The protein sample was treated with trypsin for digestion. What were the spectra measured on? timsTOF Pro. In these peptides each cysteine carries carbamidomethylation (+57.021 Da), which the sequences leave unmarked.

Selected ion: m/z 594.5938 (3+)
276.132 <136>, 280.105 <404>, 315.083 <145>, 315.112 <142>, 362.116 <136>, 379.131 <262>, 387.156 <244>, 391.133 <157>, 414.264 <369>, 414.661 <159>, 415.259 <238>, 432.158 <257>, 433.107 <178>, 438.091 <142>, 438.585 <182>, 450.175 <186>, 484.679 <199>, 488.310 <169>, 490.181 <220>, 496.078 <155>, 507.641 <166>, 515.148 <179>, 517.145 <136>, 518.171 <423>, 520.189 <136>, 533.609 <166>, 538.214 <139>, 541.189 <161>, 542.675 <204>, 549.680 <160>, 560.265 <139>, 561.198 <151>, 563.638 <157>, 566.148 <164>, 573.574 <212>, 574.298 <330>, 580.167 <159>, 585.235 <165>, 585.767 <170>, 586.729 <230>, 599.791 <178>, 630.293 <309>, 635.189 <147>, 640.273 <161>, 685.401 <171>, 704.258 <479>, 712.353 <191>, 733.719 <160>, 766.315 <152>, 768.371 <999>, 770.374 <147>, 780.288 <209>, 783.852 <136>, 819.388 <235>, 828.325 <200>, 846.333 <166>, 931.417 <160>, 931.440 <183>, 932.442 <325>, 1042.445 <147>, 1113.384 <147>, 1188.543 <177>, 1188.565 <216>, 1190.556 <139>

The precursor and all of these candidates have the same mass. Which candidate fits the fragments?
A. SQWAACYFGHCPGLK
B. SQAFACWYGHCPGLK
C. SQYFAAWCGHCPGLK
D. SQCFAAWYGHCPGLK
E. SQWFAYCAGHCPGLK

D, that is, SQCFAAWYGHCPGLK. b and y ions that find a matching peak: 4 for A, 5 for B, 4 for C, 7 for D and 4 for E.

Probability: 99%
Annotation: 414.264 y4 | 574.298 y5 | 630.293 y11++ | 768.371 y7 | 783.852 y13++ | 931.440 y8 | 1188.565 y10